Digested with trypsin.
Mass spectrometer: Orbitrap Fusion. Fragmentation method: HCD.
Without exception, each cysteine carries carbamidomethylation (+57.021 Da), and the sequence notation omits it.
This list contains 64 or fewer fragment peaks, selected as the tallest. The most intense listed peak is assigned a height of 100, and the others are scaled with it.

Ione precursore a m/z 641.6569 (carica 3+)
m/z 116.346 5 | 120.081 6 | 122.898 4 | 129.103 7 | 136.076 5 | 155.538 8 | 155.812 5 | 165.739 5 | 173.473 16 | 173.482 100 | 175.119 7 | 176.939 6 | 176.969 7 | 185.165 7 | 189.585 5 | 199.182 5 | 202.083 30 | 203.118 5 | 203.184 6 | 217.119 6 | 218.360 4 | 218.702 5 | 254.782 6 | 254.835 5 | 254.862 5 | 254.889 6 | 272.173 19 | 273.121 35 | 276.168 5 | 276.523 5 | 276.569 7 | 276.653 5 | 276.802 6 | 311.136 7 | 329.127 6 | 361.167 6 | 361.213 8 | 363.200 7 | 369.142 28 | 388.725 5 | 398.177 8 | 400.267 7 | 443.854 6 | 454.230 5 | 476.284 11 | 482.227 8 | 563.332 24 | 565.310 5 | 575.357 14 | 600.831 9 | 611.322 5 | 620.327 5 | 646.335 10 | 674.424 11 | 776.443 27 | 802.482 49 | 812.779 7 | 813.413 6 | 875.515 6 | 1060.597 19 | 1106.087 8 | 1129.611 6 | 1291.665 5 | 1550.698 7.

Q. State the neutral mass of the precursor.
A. 1921.949 Da; that is (m/z − 1.00728) times 3.

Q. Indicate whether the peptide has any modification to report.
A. Yes: oxidation on M4.

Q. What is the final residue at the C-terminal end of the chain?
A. R (arginine).

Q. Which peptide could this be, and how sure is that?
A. SNAM[Oxidation]LVACGGAVNVYKPR
Probability: 0.99
Competing matches: none close

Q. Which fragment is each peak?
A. 175.119 is y1, 272.173 is y2, 400.267 is y3, 563.332 is y4, 776.443 is y6, 388.725 is y6++, 875.515 is y7, 1060.597 is y10, 1291.665 is y12, 646.335 is y12++, 202.083 is b2, 273.121 is b3, 620.327 is precursor-CH4SO+++, 136.076 is imm(Y)

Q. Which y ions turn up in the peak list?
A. y1, y2, y3, y4, y6, y7, y10 and y12.